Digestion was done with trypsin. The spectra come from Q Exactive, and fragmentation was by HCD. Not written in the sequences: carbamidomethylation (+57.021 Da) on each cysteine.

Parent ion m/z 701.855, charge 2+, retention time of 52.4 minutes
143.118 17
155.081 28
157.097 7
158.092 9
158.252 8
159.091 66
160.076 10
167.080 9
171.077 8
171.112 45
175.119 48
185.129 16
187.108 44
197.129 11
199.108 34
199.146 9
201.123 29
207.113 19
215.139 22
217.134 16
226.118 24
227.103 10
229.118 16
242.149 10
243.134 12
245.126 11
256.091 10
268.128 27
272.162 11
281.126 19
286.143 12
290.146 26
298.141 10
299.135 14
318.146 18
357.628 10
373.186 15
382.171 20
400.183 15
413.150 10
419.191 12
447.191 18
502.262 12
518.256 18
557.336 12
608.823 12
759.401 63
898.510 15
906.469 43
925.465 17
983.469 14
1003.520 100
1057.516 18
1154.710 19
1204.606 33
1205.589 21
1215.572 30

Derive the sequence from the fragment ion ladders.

With a charge of 2+, the precursor at m/z 701.855 amounts to 1401.695 Da as a neutral molecule.

We read the y series from the C-terminus, starting from water plus a proton (19.018):
y1 175.119: +156.101 = R
y2 290.146: +115.027 = D
y3 419.191: +129.045 = E
y4 518.256: +99.065 = V
y? 759.401: +241.145 = a mass that would fit L/I + Q
y? 906.469: +147.068 = F
y? 1003.520: +97.051 = P
y? 1204.606: +201.086 = a mass that would fit N + S
From the final y ion to the whole peptide (MH+): 198.10 = a mass that would fit P + T

b fragments, read from the N-terminus, starting with one proton (1.007):
b2 199.108: +198.101 = a mass that would fit P + T
b3 286.143: +87.035 = S
b4 400.183: +114.040 = N

What the steps support is [198.101]SNPF[241.145]VEDR; they leave the rest open.

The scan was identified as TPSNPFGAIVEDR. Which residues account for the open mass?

- TP: calculated 198.100, observed 198.101
- GAI: calculated 241.143, observed 241.145
The whole peptide comes to 1401.689 Da, against 1401.695 measured.

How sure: 99%
Peak assignments: 158.09 = y1-17, 171.11 = a2, 175.12 = y1, 185.13 = internal AI, 199.11 = b2, 201.12 = internal VE-28, 217.13 = internal PF-28, 229.12 = internal VE, 242.15 = internal GAI, 245.13 = internal PF, 268.13 = b3-18, 281.13 = internal PSN-18, 286.14 = b3, 290.15 = y2, 299.14 = internal PSN, 373.19 = internal PFGA, 382.17 = b4-18, 400.18 = b4, 419.19 = y3, 502.26 = y9^2, 518.26 = y4, 759.40 = y7, 906.47 = y8, 1003.52 = y9, 1204.61 = y11